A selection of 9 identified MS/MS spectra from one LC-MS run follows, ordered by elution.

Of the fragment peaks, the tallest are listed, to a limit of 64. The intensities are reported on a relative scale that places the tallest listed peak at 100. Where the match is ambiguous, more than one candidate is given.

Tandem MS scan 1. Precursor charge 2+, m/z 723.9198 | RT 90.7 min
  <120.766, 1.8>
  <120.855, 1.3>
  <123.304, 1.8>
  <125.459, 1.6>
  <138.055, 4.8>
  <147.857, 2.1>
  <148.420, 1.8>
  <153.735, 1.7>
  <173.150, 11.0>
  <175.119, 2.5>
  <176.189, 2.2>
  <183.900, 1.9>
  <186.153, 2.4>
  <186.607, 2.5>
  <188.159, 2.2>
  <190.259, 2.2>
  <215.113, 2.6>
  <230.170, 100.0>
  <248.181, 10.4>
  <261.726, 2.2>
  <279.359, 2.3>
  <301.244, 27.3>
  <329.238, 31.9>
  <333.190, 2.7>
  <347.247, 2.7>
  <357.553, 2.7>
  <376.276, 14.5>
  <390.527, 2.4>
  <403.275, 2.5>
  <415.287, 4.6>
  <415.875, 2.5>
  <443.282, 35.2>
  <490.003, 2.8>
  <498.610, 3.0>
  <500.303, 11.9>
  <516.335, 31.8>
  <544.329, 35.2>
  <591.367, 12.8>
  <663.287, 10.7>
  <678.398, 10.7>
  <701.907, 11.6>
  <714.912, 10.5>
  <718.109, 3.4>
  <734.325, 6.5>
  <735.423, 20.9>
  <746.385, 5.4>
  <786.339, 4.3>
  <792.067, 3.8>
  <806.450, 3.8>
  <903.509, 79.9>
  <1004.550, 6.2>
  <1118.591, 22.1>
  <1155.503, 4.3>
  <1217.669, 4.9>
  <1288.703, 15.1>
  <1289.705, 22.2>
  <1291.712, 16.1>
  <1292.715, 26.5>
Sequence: (tmt)-VNTPAGSSQK(tmt) [99%]
Theoretical neutral mass: 1445.8244 Da
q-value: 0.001
Taxon: Homo sapiens
Precursor neutral mass: 1445.825 Da
Stretches of unproven order: S8-Q9
Annotation:
y1 +K(tmt): 376.276
y3 +SQ: 591.367
y4 +S: 678.398
y5 +G: 735.423
y6 +A: 806.450
y7 +P: 903.509
y8 +T: 1004.550
y9 +N: 1118.591
b1 +(tmt)-V: 329.238
b2 +N: 443.282
b3 +T: 544.329
a1: 301.244
a2: 415.287
a3: 516.335
prec-H2O 2+: 714.912
whole tag: 230.170

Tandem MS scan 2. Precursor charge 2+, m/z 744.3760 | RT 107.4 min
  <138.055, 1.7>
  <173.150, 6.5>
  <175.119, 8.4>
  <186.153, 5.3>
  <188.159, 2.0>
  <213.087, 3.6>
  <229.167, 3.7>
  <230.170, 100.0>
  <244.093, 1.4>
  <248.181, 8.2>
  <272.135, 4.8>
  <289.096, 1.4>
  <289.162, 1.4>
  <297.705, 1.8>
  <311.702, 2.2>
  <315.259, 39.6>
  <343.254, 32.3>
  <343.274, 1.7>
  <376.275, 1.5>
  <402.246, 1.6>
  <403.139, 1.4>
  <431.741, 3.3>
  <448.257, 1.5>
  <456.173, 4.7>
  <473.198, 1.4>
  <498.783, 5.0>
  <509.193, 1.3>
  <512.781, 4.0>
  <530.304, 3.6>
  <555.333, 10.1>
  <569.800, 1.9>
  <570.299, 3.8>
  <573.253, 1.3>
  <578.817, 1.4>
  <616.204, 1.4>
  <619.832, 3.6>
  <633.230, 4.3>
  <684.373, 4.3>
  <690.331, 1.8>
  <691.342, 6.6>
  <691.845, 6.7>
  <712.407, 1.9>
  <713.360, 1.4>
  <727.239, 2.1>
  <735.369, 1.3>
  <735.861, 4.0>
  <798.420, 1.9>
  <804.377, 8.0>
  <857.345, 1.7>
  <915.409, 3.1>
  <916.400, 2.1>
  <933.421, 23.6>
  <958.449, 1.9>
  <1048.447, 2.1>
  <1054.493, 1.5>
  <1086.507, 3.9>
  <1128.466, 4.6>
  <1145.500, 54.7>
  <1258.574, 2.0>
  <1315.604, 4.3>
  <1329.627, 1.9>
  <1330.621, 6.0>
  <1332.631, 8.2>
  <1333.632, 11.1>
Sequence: (tmt)-IPDENC(cam)QINR [99%]
Theoretical neutral mass: 1486.7401 Da
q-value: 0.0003
Taxon: Homo sapiens
Precursor neutral mass: 1486.737 Da
Stretches of unproven order: none
Annotation:
y1 +R: 175.119
y2 +N: 289.162
y3 +I: 402.246
y4 +Q: 530.304
y5 +C(cam): 690.331
y6 +N: 804.377
y7 +E: 933.421
y8 +D: 1048.447
y9 +P: 1145.500
y9 2+: 573.253
b1 +(tmt)-I: 343.254
b3 +PD: 555.333
b4 +E: 684.373
b5 +N: 798.420
b6 +C(cam): 958.449
b7 +Q: 1086.507
y2-NH3: 272.135
y7-H2O: 915.409
y7-NH3: 916.400
y9-NH3: 1128.466
a1: 315.259
prec-H2O 2+: 735.369
prec-NH3 2+: 735.861
internal-PD: 213.087
internal-EN: 244.093
internal-C(cam)Q: 289.096
internal-NC(cam)Q: 403.139
internal-PDEN: 456.173
internal-PDENC(cam): 616.204
whole tag: 230.170

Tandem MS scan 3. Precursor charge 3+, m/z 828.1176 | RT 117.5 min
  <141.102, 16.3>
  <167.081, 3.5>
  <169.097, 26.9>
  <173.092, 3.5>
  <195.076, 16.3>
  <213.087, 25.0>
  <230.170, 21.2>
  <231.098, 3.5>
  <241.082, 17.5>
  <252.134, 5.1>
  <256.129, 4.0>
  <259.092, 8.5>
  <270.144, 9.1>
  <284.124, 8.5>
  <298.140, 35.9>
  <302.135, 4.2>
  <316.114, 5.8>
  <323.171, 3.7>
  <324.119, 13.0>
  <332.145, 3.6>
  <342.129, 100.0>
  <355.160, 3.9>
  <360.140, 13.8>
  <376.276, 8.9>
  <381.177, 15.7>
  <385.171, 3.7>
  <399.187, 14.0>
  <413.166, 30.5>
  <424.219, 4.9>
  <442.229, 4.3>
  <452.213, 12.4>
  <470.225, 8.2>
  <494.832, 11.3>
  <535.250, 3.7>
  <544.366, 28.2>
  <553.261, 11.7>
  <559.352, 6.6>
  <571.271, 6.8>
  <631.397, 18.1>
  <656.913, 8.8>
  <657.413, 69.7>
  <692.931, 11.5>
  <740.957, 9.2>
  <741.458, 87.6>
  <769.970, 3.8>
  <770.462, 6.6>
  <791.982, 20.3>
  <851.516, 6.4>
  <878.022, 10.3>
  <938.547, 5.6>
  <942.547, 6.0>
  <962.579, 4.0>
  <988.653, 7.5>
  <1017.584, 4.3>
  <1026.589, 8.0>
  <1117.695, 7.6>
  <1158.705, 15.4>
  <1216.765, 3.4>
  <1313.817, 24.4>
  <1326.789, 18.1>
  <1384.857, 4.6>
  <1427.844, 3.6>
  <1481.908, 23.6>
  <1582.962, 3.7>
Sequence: (ac)-SETAPAETATPAPVEK(tmt)SPAK(tmt) [99%]
Theoretical neutral mass: 2481.3368 Da
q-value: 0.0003
Taxon: Homo sapiens
Precursor neutral mass: 2481.331 Da
Stretches of unproven order: S1-E2, P5-A6, T8-A9, P18-A19
Annotation:
y1 +K(tmt): 376.276
y3 +PA: 544.366
y4 +S: 631.397
y5 +K(tmt): 988.653
y5 2+: 494.832
y6 +E: 1117.695
y6 2+: 559.352
y7 +V: 1216.765
y8 +P: 1313.817
y8 2+: 657.413
y9 +A: 1384.857
y9 2+: 692.931
y10 +P: 1481.908
y10 2+: 741.458
y11 +T: 1582.962
y11 2+: 791.982
y13 2+ +TA: 878.022
y14 2+ +E: 942.547
y16 2+ +PA: 1026.589
b2 +(ac)-SE: 259.092
b3 +T: 360.140
y16-H2O 2+: 1017.584
b2-H2O: 241.082
b3-H2O: 342.129
b4-H2O: 413.166
a2: 231.098
a3: 332.145
internal-AP-CO: 141.102
internal-AP: 169.097
internal-TA: 173.092
internal-TAP-H2O: 252.134
internal-SPA: 256.129
internal-TAP: 270.144
internal-ETA-H2O: 284.124
internal-PAE: 298.140
internal-ETA: 302.135
internal-ETAP: 399.187
internal-PAETA: 470.225
internal-PAETAT: 571.271
internal-PVEK(tmt)S: 770.462
internal-PAPVEK(tmt): 851.516
whole tag: 230.170

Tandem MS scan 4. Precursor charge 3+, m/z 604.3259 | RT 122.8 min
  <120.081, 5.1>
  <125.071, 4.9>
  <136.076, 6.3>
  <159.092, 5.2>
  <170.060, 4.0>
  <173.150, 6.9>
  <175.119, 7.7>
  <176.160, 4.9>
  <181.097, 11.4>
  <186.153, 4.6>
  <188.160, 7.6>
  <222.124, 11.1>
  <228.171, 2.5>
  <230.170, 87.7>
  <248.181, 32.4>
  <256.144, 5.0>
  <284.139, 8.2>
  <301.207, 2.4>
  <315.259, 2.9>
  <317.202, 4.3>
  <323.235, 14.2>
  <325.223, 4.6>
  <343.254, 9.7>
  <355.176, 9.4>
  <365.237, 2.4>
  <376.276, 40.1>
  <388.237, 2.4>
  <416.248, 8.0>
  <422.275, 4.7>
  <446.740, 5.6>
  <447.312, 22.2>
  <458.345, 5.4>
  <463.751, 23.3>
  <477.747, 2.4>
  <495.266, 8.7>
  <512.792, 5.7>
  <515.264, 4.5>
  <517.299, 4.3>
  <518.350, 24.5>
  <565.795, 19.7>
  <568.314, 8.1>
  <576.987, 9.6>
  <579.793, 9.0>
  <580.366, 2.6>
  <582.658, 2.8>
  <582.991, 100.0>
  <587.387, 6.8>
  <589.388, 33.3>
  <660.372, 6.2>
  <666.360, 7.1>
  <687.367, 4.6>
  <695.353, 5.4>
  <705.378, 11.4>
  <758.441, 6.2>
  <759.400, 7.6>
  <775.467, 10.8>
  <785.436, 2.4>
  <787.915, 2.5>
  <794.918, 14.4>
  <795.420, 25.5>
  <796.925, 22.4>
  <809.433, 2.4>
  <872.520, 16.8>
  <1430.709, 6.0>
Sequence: (tmt)-WTSTSM(ox)PWAAAK(tmt) [99%]
Theoretical neutral mass: 1809.9489 Da
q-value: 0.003
Taxon: Homo sapiens
Precursor neutral mass: 1809.956 Da
Stretches of unproven order: S3-T4, S5-M6
Annotation:
y1 +K(tmt): 376.276
y2 +A: 447.312
y3 +A: 518.350
y4 +A: 589.388
y5 +W: 775.467
y5 2+: 388.237
y6 +P: 872.520
b1 +(tmt)-W: 416.248
b2 +T: 517.299
b4 +ST: 705.378
y5-NH3: 758.441
b4-H2O: 687.367
prec-CH4SO 3+: 582.991
internal-PWA: 355.176
Imm-W: 159.092
whole tag: 230.170

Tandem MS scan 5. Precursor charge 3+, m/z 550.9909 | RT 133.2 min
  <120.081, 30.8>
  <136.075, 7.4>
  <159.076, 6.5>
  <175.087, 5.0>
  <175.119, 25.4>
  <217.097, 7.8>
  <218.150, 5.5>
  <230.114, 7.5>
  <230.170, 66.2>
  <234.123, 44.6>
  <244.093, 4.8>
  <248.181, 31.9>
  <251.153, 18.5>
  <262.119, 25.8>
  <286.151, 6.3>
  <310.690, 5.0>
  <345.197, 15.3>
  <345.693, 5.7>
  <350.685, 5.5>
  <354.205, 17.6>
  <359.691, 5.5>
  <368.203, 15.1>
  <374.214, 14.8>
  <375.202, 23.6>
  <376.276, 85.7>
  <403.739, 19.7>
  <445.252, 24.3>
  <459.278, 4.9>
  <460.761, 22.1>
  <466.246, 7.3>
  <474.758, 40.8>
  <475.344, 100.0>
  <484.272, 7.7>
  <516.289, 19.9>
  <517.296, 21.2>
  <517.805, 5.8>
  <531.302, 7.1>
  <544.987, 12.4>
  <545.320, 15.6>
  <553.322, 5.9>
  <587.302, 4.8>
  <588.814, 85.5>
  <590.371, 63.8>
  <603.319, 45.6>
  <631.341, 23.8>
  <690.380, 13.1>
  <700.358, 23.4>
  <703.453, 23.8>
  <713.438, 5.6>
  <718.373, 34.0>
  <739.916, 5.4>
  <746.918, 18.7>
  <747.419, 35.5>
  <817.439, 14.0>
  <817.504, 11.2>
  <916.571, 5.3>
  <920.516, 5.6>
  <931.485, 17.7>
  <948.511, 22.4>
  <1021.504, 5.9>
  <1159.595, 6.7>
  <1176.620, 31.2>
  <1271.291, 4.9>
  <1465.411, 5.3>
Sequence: (tmt)-DRFSVNLDVK(tmt) [99%]
Theoretical neutral mass: 1649.9507 Da
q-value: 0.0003
Taxon: Homo sapiens
Precursor neutral mass: 1649.951 Da
Stretches of unproven order: F3-S4
Annotation:
y1 +K(tmt): 376.276
y2 +V: 475.344
y3 +D: 590.371
y4 +L: 703.453
y5 +N: 817.504
y6 +V: 916.571
b1 +(tmt)-D: 345.197
b2 2+ +R: 251.153
b4 2+ +FS: 368.203
b6 +VN: 948.511
b6 2+: 474.758
b7 2+ +L: 531.302
b8 +D: 1176.620
b8 2+: 588.814
b2-NH3: 484.272
b3-NH3: 631.341
b4-NH3: 718.373
b4-NH3 2+: 359.691
b5-NH3: 817.439
b6-NH3: 931.485
b6-NH3 2+: 466.246
b8-NH3: 1159.595
a6: 920.516
prec-H2O 3+: 544.987
prec-NH3 3+: 545.320
Imm-F: 120.081
whole tag: 230.170

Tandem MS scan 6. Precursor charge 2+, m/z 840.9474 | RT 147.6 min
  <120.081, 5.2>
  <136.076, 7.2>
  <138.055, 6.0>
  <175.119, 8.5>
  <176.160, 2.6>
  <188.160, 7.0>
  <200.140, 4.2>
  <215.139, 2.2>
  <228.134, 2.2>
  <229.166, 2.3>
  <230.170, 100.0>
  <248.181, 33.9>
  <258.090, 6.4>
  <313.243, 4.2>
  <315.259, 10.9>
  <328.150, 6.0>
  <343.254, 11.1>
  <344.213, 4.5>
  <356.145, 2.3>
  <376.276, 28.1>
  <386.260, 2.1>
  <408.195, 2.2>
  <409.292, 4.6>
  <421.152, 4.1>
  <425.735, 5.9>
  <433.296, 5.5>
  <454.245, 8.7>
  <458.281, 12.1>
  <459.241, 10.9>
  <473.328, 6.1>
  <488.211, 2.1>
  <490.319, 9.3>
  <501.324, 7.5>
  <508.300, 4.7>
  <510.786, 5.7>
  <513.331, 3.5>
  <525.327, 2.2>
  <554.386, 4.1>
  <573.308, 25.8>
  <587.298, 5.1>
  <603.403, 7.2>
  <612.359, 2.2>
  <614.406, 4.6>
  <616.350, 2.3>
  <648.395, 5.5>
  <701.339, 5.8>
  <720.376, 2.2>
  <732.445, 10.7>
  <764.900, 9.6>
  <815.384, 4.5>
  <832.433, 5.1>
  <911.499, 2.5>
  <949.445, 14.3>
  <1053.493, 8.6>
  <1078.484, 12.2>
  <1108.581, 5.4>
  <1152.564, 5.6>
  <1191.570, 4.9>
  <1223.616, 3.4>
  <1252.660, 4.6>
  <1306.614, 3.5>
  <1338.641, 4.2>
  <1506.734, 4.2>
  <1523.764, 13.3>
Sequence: (tmt)-IDDFNDELNK(tmt) [99%]
Theoretical neutral mass: 1679.8772 Da
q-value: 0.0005
Taxon: Homo sapiens
Precursor neutral mass: 1679.880 Da
Stretches of unproven order: N5-D6
Annotation:
y1 +K(tmt): 376.276
y2 +N: 490.319
y3 +L: 603.403
y4 +E: 732.445
y7 +FND: 1108.581
y8 +D: 1223.616
y9 +D: 1338.641
b1 +(tmt)-I: 343.254
b2 +D: 458.281
b3 +D: 573.308
b4 +F: 720.376
b6 +ND: 949.445
b7 +E: 1078.484
b8 +L: 1191.570
a1: 315.259
prec-NH3 2+: 832.433
Imm-F: 120.081
whole tag: 230.170

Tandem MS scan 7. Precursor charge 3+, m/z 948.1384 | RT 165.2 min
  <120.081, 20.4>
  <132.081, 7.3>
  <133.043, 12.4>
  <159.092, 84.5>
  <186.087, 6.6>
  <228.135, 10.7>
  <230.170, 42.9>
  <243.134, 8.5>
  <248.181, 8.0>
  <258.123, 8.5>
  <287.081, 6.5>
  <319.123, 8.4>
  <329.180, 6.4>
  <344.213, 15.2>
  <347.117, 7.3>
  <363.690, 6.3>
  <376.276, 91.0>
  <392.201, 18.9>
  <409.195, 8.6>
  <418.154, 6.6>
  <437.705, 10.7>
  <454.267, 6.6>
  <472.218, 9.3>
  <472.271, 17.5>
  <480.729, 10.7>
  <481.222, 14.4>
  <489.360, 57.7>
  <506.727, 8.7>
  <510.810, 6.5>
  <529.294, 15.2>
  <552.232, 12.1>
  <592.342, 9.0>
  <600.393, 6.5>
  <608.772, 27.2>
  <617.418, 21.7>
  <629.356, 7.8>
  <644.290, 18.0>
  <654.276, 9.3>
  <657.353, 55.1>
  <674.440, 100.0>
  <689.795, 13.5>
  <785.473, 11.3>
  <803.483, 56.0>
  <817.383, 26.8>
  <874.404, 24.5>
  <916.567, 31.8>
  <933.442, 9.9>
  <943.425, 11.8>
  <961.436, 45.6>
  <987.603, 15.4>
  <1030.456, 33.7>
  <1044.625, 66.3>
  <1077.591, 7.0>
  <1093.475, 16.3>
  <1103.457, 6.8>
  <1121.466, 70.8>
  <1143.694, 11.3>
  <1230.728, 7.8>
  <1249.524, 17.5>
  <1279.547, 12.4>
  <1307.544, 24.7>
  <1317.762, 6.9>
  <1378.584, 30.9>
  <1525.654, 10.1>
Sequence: (tmt)-NQGQC(cam)GSC(cam)WAFSSVGALEGQLK(tmt) [99%]
Theoretical neutral mass: 2841.3944 Da
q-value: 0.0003
Taxon: Homo sapiens
Precursor neutral mass: 2841.393 Da
Stretches of unproven order: none
Annotation:
y1 +K(tmt): 376.276
y2 +L: 489.360
y3 +Q: 617.418
y4 +G: 674.440
y5 +E: 803.483
y6 +L: 916.567
y7 +A: 987.603
y8 +G: 1044.625
y9 +V: 1143.694
y10 +S: 1230.728
y11 +S: 1317.762
b1 +(tmt)-N: 344.213
b2 +Q: 472.271
b3 +G: 529.294
b4 +Q: 657.353
b5 +C(cam): 817.383
b6 +G: 874.404
b7 +S: 961.436
b8 +C(cam): 1121.466
b9 +W: 1307.544
b10 +A: 1378.584
b11 +F: 1525.654
y3-NH3: 600.393
y5-H2O: 785.473
b7-H2O: 943.425
b8-H2O: 1103.457
a4: 629.356
a7: 933.442
a8: 1093.475
a9: 1279.547
internal-QG: 186.087
internal-VGA: 228.135
internal-LE: 243.134
internal-WA: 258.123
internal-C(cam)W-CO: 319.123
internal-C(cam)W: 347.117
internal-C(cam)WA: 418.154
Imm-F: 120.081
Imm-C(cam): 133.043
Imm-W: 159.092
whole tag: 230.170

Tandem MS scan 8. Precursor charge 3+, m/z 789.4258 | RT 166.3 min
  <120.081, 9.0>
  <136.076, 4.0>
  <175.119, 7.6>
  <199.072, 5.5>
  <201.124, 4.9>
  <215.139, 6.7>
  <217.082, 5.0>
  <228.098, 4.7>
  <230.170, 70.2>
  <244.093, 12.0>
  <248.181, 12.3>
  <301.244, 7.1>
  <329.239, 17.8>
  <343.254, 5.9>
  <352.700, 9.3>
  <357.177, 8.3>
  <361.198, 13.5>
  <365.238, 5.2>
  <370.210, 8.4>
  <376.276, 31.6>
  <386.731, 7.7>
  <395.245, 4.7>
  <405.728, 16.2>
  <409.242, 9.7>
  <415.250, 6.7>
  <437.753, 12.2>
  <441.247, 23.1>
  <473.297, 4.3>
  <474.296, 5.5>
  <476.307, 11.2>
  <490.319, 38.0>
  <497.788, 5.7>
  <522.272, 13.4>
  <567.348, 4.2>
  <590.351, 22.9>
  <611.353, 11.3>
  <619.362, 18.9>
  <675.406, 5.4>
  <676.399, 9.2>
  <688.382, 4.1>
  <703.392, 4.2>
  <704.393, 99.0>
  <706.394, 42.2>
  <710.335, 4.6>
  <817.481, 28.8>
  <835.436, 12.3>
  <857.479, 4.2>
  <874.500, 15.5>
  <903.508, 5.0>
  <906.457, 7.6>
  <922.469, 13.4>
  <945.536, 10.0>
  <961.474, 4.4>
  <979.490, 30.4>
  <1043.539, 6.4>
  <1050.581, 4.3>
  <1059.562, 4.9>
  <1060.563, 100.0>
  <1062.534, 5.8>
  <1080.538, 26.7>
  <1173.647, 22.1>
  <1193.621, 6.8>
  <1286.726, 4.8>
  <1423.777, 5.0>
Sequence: (tmt)-VFNNIGADLLTGSESENK(tmt) [99%]
Theoretical neutral mass: 2365.2531 Da
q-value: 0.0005
Taxon: Homo sapiens
Precursor neutral mass: 2365.256 Da
Stretches of unproven order: none
Annotation:
y1 +K(tmt): 376.276
y2 +N: 490.319
y3 +E: 619.362
y4 +S: 706.394
y5 +E: 835.436
y6 +S: 922.469
y7 +G: 979.490
y8 +T: 1080.538
y9 +L: 1193.621
b1 +(tmt)-V: 329.239
b2 +F: 476.307
b3 +N: 590.351
b4 +N: 704.393
b5 +I: 817.481
b6 +G: 874.500
b7 +A: 945.536
b8 +D: 1060.563
b9 +L: 1173.647
b10 +L: 1286.726
y2-NH3: 473.297
y4-H2O: 688.382
y7-H2O: 961.474
y8-H2O: 1062.534
b6-NH3: 857.479
b8-NH3: 1043.539
a1: 301.244
a4: 676.399
internal-SE-H2O: 199.072
internal-LT: 215.139
internal-SE: 217.082
internal-EN: 244.093
internal-IGAD: 357.177
Imm-F: 120.081
whole tag: 230.170

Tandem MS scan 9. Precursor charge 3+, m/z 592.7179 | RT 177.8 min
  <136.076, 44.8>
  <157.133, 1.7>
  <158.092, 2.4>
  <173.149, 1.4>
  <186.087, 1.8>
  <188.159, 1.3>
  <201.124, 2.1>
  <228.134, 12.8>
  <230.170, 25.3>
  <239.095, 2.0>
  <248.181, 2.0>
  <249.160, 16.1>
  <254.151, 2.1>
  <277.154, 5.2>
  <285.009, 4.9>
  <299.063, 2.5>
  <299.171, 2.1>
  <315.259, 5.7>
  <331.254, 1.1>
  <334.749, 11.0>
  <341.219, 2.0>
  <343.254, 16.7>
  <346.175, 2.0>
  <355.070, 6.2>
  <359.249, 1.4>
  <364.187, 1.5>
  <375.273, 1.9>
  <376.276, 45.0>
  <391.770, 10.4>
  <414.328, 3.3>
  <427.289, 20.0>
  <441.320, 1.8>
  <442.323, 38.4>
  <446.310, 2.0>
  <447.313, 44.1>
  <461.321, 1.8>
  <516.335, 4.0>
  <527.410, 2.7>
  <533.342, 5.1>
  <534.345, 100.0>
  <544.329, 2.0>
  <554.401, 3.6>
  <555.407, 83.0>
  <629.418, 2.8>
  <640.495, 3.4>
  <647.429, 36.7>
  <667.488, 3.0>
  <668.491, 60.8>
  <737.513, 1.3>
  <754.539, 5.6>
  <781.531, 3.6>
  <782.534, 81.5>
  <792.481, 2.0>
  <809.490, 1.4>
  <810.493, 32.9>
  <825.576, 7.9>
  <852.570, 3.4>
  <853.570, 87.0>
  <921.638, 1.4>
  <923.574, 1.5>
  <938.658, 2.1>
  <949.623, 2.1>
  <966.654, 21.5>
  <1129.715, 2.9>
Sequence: (tmt)-LVLLNAIYLSAK(tmt) [99%]
Theoretical neutral mass: 1775.1326 Da
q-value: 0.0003
Taxon: Homo sapiens
Precursor neutral mass: 1775.132 Da
Stretches of unproven order: none
Annotation:
y1 +K(tmt): 376.276
y2 +A: 447.313
y3 +S: 534.345
y4 +L: 647.429
y5 +Y: 810.493
y6 +I: 923.574
b1 +(tmt)-L: 343.254
b2 +V: 442.323
b3 +L: 555.407
b4 +L: 668.491
b5 +N: 782.534
b6 +A: 853.570
b7 +I: 966.654
b8 +Y: 1129.715
y1-NH3: 359.249
y3-H2O: 516.335
y4-H2O: 629.418
y5-H2O: 792.481
b7-NH3: 949.623
a1: 315.259
a2: 414.328
a3: 527.410
a4: 640.495
a5: 754.539
a6: 825.576
a7: 938.658
internal-NA-CO: 158.092
internal-NA: 186.087
internal-LS: 201.124
internal-LN: 228.134
internal-IY-CO: 249.160
internal-IY: 277.154
internal-LNA: 299.171
internal-LLN: 341.219
internal-YLS-H2O: 346.175
internal-YLS: 364.187
Imm-Y: 136.076
whole tag: 230.170

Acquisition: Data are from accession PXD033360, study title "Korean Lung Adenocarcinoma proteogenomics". Sampled organism(s): Homo sapiens. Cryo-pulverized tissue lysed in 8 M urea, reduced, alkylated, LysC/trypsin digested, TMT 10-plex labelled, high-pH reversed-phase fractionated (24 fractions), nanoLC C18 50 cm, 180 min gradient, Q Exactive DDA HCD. The sample: material: lung tissue; clinical group: never-smoker lung adenocarcinoma without EGFR or ALK alteration; extract: tryptic peptides, high-pH reversed-phase fraction, global proteome; fraction: 23. The peptides result from digestion with trypsin. The mass spectrometer used was Q Exactive, with HCD as the fragmentation method.